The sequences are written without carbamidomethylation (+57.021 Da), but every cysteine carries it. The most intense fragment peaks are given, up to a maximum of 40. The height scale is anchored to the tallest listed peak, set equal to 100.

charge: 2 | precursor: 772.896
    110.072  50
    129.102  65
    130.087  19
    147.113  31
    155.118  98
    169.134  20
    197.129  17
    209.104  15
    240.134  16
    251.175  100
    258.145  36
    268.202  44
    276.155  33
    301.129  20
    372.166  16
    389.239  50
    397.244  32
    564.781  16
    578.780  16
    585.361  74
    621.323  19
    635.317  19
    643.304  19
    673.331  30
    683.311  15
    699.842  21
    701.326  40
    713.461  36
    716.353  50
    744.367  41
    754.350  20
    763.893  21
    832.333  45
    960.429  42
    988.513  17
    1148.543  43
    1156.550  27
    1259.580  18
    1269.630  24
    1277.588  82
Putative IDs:
1) [Delta:H(2)C(2)]-LKECCDKPVLEK, 80%
Neutral mass: 1543.777 Da
Peak annotations: 147.113 y1 | 276.155 y2 | 389.239 y3 | 585.361 y5 | 713.461 y6 | 988.513 y8 | 1148.543 y9 | 1277.588 y10 | 268.202 b2 | 397.244 b3 | 832.333 b6 | 960.429 b7 | 1156.550 b9 | 578.780 b9²⁺ | 1269.630 b10 | 635.317 b10²⁺ | 699.842 b11²⁺ | 129.102 y1-H2O | 130.087 y1-NH3 | 258.145 y2-H2O | 1259.580 y10-H2O | 251.175 b2-NH3 | 763.893 p-H2O²⁺ | 169.134 internal PV-CO | 197.129 internal PV

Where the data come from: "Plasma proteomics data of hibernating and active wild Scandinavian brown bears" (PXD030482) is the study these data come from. The specimen is from Ursus arctos arctos. Recorded for this sample: material: blood plasma (EDTA); extract: 50K MWCO filter permeate. Proteins were subjected to digestion with trypsin. Run on Q Exactive HF, fragmented with HCD.